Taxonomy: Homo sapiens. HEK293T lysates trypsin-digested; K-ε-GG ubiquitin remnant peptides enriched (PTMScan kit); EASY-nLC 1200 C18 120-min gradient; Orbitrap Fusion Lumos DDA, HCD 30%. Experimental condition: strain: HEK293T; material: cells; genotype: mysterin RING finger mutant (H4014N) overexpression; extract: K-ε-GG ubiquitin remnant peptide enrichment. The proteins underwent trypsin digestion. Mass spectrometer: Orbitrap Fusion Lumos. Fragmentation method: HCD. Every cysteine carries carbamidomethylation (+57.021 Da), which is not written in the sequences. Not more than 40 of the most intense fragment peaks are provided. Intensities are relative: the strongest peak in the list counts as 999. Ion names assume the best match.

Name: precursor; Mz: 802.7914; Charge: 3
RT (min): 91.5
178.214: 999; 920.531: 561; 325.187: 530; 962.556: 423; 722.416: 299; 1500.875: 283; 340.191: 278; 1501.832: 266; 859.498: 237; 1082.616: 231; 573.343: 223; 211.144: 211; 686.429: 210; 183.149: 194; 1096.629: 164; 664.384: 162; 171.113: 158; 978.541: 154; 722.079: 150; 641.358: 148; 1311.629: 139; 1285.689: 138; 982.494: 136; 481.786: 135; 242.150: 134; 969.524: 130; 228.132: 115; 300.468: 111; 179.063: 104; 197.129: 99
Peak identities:
mz,ion
573.343,y5
859.498,y8 +TGK
1500.875,y14
920.531,y16^2 +PK(gg)
1082.616,y19^2 +PLN
722.079,y19^3
340.191,b3 +(ac)-SLP
325.187,internal PLN
664.384,internal PLNPK(gg)
722.416,y19^3 isotope
Best candidate: (ac)-SLPLNPK(gg)PFLNGLTGKPVMVK - probable, 90%
Mods: acetylation on the N-terminus and a diglycine remnant of ubiquitin on K7
Calculated mass: 2405.3505 Da
Share of listed intensity explained: 41%
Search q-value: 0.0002
Taxon: Homo sapiens
Measured neutral mass: 2405.352 Da
Stretches of unproven order: S1-L2, L4-N5, P6-K7, P8-L13, T14-K16, P17-K21